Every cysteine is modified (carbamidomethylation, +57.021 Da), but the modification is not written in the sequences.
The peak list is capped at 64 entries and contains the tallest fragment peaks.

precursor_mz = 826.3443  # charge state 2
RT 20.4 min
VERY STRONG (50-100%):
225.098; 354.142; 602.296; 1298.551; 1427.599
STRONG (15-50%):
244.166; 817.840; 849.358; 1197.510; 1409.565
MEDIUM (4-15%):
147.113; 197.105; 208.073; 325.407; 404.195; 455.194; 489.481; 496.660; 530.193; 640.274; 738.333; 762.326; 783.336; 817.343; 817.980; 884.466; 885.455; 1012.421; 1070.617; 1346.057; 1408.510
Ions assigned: y1 at 147.113, a2 at 197.105, b2 at 225.098, y2 at 244.166, b3 at 354.142, y3 at 404.195, b4 at 455.194, y5 at 602.296, b6 at 640.274, y6 at 762.326, prec-H2O++ at 817.343, prec-NH3++ at 817.840, y7 at 849.358, y8 at 1012.421, y10 at 1197.510, y11 at 1298.551, b12 at 1408.510, y12-H2O at 1409.565, y12 at 1427.599
Candidate sequences:
#1 SHETGQYSCPTCPK 0.99
PTMs: only the fixed ones; Molecular formula: C67H102N20O25S2; Theoretical neutral mass: 1650.6766 Da; Matched intensity: 86%; Bond coverage: 10 of 13; Protein match: Zinc finger protein 646 (ZNF646, O15015); Location: 1320-1333

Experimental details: Sample source (organism): Homo sapiens. Recorded for this sample: strain: U2OS; treatment: hydroxyurea; time: 2 h; extract: His10-SUMO-2 conjugate purification (denaturing). Proteins were subjected to digestion with trypsin. Fragmentation mode: HCD.